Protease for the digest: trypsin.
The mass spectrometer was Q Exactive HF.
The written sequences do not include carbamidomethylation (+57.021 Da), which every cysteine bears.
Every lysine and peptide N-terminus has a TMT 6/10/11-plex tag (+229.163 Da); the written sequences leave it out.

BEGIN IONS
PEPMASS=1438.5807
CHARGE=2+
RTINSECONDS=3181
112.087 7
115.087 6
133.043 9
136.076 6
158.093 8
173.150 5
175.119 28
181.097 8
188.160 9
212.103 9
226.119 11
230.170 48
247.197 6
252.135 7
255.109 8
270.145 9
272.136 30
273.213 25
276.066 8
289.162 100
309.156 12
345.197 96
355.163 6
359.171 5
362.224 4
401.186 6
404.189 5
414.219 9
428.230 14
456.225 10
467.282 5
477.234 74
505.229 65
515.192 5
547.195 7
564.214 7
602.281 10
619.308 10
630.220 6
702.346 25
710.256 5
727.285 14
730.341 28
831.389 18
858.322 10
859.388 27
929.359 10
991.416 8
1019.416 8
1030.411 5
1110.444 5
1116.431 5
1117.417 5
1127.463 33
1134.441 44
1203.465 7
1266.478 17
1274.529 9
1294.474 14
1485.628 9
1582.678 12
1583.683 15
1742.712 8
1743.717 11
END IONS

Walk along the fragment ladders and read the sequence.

The precursor appears at m/z 1438.5807 with charge 2+; its neutral mass is 2875.147 Da.

y ladder from the C-terminus, baseline water + proton = 19.018:
y1 175.119: +156.101 = R
y2 289.162: +114.043 = N
y3 404.189: +115.027 = D
y4 564.214: +160.025 = C(+57.02)
y5 727.285: +163.071 = Y
y6 858.322: +131.037 = M
y7 929.359: +71.037 = A
y8 1030.411: +101.052 = T
y9 1127.463: +97.052 = P
y10 1274.529: +147.066 = F
y12 1485.628: +211.099 = perhaps N + P (order unknown)
y13 1582.678: +97.050 = P
y14 1742.712: +160.034 = C(+57.02)
How far from the last y ion to MH+? 1133.44 = a gap (residues unknown)

b fragments, read from the N-terminus, starting with one proton (1.007):
b1 345.197: +344.190 = D with the terminal +229.16
b2 505.229: +160.032 = C(+57.02)
b3 602.281: +97.052 = P
b4 730.341: +128.060 = Q
b5 859.388: +129.047 = E
b6 1019.416: +160.028 = C(+57.02)
b7 1134.441: +115.025 = D
b8 1294.474: +160.033 = C(+57.02)

Putting the steps together: DCPQECDCP<211.099>FPTAMYCDNR. This is not a full sequence.

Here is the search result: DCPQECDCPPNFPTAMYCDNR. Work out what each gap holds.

211.099 Da is PN, whose residues add up to 211.096.
Total: 2875.133 Da calculated, 2875.147 Da from the precursor.

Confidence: high
What each peak is:
* 175.119 = y1+
* 289.162 = y2+
* 404.189 = y3+
* 564.214 = y4+
* 727.285 = y5+
* 858.322 = y6+
* 929.359 = y7+
* 1030.411 = y8+
* 1127.463 = y9+
* 1274.529 = y10+
* 1485.628 = y12+
* 1582.678 = y13+
* 1742.712 = y14+
* 1266.478 = y20++
* 345.197 = b1+
* 505.229 = b2+
* 602.281 = b3+
* 730.341 = b4+
* 859.388 = b5+
* 1019.416 = b6+
* 1134.441 = b7+
* 1294.474 = b8+
* 158.093 = y1-NH3+
* 272.136 = y2-NH3+
* 547.195 = y4-NH3+
* 710.256 = y5-NH3+
* 1110.444 = y9-NH3+
* 1116.431 = b7-H2O+
* 1117.417 = b7-NH3+
* 477.234 = a2+
* 702.346 = a4+
* 831.389 = a5+
* 991.416 = a6+
* 212.103 = PN internal
* 226.119 = PQ internal
* 252.135 = PTA-H2O internal
* 270.145 = PTA internal
* 276.066 = CD internal
* 309.156 = PPN internal
* 355.163 = PQE internal
* 359.171 = PNF internal
* 401.186 = PTAM internal
* 456.225 = PPNF internal
* 515.192 = CPQE internal
* 630.220 = PQECD internal
* 112.087 = Imm-R-NH3
* 133.043 = Imm-C(cam)
* 136.076 = Imm-Y
* 230.170 = cleaved tag
* 1583.683 = y13+ iso1
* 1743.717 = y14+ iso1